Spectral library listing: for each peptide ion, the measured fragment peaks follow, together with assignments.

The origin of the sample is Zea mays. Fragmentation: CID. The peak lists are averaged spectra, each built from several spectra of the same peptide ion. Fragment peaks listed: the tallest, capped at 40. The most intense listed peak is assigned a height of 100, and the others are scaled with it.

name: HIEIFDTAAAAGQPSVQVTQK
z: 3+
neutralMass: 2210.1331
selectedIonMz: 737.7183
ms2:
  - [376.2126, 8, "y3"]
  - [419.7013, 6, "b7-H2O²⁺"]
  - [428.7068, 6, "b7²⁺"]
  - [443.7458, 18, "y8²⁺"]
  - [455.2199, 20, "b8-H2O²⁺"]
  - [464.2246, 21, "b8²⁺"]
  - [475.2795, 7, "y4"]
  - [493.2695, 7, "b4"]
  - [499.7430, 36, "b9²⁺"]
  - [511.2784, 6, "int. PSVQV"]
  - [535.2618, 31, "b10²⁺"]
  - [570.7784, 15, "b11²⁺"]
  - [599.2912, 7, "b12²⁺"]
  - [603.3363, 11, "y5"]
  - [640.3350, 7, "b5"]
  - [702.4023, 7, "y6"]
  - [755.3660, 19, "b6"]
  - [789.4353, 11, "y7"]
  - [838.3990, 12, "b7-H2O"]
  - [856.4086, 15, "b7"]
  - [886.4870, 100, "y8"]
  - [909.4312, 6, "b8-H2O"]
  - [927.4437, 22, "b8"]
  - [997.5186, 5, "y9-NH3"]
  - [998.4822, 25, "b9"]
  - [1014.5459, 7, "y9"]
  - [1054.5405, 6, "y10-NH3"]
  - [1069.5165, 15, "b10"]
  - [1071.5636, 25, "y10"]
  - [1140.5559, 6, "b11"]
  - [1142.6008, 10, "y11"]
  - [1197.5750, 6, "b12"]
  - [1325.6296, 6, "b13"]
Estimated confidence: confident

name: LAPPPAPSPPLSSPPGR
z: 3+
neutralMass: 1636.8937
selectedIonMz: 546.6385
ms2:
  - [383.2571, 11]
  - [416.1900, 12]
  - [422.2223, 10]
  - [426.2404, 26, "y4"]
  - [445.2324, 16]
  - [446.2447, 11]
  - [454.2504, 22, "y9²⁺"]
  - [513.2725, 28, "y5"]
  - [529.2708, 53]
  - [530.2644, 16]
  - [548.2837, 24]
  - [549.2759, 10]
  - [556.3020, 14]
  - [599.4249, 10]
  - [600.3011, 100, "y6"]
  - [604.2860, 11]
  - [613.3227, 16]
  - [618.3236, 11]
  - [626.3377, 12]
  - [627.3412, 18]
  - [661.3336, 33]
  - [661.4078, 34]
  - [678.8606, 14, "y14²⁺"]
  - [712.3856, 18]
  - [712.4959, 13]
  - [713.3866, 55, "y7"]
  - [717.3806, 21]
  - [724.3943, 11]
  - [731.3965, 15, "b8"]
  - [734.3783, 16]
  - [777.3987, 21]
  - [793.4194, 16, "y8-NH3"]
  - [810.4400, 84, "y8"]
  - [825.4670, 11]
  - [848.4376, 14]
  - [854.4549, 14]
  - [889.4273, 11]
  - [891.4729, 10]
  - [911.6044, 10]
  - [994.5164, 11, "y10"]
Estimated confidence: confident

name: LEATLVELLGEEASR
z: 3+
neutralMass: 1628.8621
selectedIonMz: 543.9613
ms2:
  - [218.1371, 4]
  - [243.1270, 3, "b2"]
  - [263.1308, 3]
  - [274.0936, 3]
  - [333.1815, 3, "y3"]
  - [378.7013, 4]
  - [379.7244, 3]
  - [386.1552, 4]
  - [397.2103, 5, "b4-H2O"]
  - [399.2135, 3]
  - [462.2250, 5, "y4"]
  - [510.2741, 7, "b5-H2O"]
  - [527.2420, 3]
  - [528.2944, 9, "b5"]
  - [552.2507, 3]
  - [591.2599, 10, "y5"]
  - [597.3129, 4]
  - [599.3653, 6, "a6"]
  - [606.3152, 3]
  - [609.3524, 6, "b6-H2O"]
  - [627.3576, 15, "b6"]
  - [631.3334, 4]
  - [639.3263, 3]
  - [642.3776, 3]
  - [643.3186, 5]
  - [648.2850, 100, "y6"]
  - [657.3369, 9]
  - [738.3940, 4, "b7-H2O"]
  - [752.4289, 3]
  - [756.4030, 9, "b7"]
  - [761.3680, 36, "y7"]
  - [771.3722, 5]
  - [804.4784, 4]
  - [825.4110, 3]
  - [874.4406, 8, "y8"]
  - [903.5571, 3]
  - [988.6569, 3]
  - [1003.5031, 4, "y9"]
  - [1004.4997, 7]
  - [1216.1475, 3]
Estimated confidence: confident

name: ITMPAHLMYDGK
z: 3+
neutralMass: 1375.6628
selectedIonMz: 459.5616
ms2:
  - [233.0890, 14, "int. TM"]
  - [278.1601, 11]
  - [306.1546, 47, "int. PAH"]
  - [319.1552, 40, "y3"]
  - [364.1769, 12]
  - [419.2351, 68, "int. PAHL"]
  - [432.1987, 45, "y7²⁺"]
  - [467.7218, 32, "y8²⁺"]
  - [482.2169, 41, "y4"]
  - [516.2507, 40, "y9²⁺"]
  - [522.2754, 13]
  - [560.2044, 17]
  - [582.2610, 18]
  - [595.2528, 38, "y5-H2O"]
  - [613.2592, 88, "y5"]
  - [651.3210, 32, "b6"]
  - [652.3152, 17, "b6+i"]
  - [660.2703, 49]
  - [685.3407, 33]
  - [726.3337, 96, "y6"]
  - [828.3581, 33]
  - [846.3820, 16, "y7-NH3"]
  - [863.4002, 74, "y7"]
  - [900.3912, 19]
  - [911.4057, 16]
  - [934.4312, 44, "y8"]
  - [1013.4719, 17, "y9-H2O"]
  - [1014.4845, 22, "y9-NH3"]
  - [1031.4788, 100, "y9"]
Estimated confidence: confident

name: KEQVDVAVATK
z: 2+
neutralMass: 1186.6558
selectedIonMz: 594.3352
ms2:
  - [248.1567, 19, "y2"]
  - [319.1909, 26, "y3"]
  - [368.1852, 18, "b3-H2O"]
  - [386.1963, 27, "b3"]
  - [418.2584, 31, "y4"]
  - [456.7523, 24, "y9-H2O²⁺"]
  - [457.2621, 20, "y9-H2O²⁺+i"]
  - [464.2410, 37]
  - [471.7523, 17]
  - [486.2644, 20]
  - [489.2955, 41, "y5"]
  - [556.3046, 22]
  - [560.2954, 17]
  - [563.7912, 19]
  - [585.3182, 26, "parent-H2O²⁺"]
  - [585.8131, 78, "parent-NH3²⁺"]
  - [588.3604, 46, "y6"]
  - [600.2847, 36, "b5"]
  - [631.3306, 44]
  - [671.3523, 22, "a6"]
  - [682.3321, 18, "b6-NH3"]
  - [699.3570, 21, "b6"]
  - [702.3612, 29]
  - [703.3861, 76, "y7"]
  - [770.3928, 90, "b7"]
  - [802.4577, 87, "y8"]
  - [830.4209, 24]
  - [841.4589, 26, "a8"]
  - [869.4565, 63, "b8"]
  - [890.4416, 23]
  - [912.4968, 31, "y9-H2O"]
  - [914.4894, 30]
  - [927.4779, 32]
  - [928.4644, 26]
  - [930.5160, 100, "y9"]
  - [932.5045, 18]
  - [940.4989, 48, "b9"]
  - [941.4902, 34, "b9+i"]
  - [1041.5503, 26, "b10"]
  - [1059.5527, 90, "y10"]
Estimated confidence: confident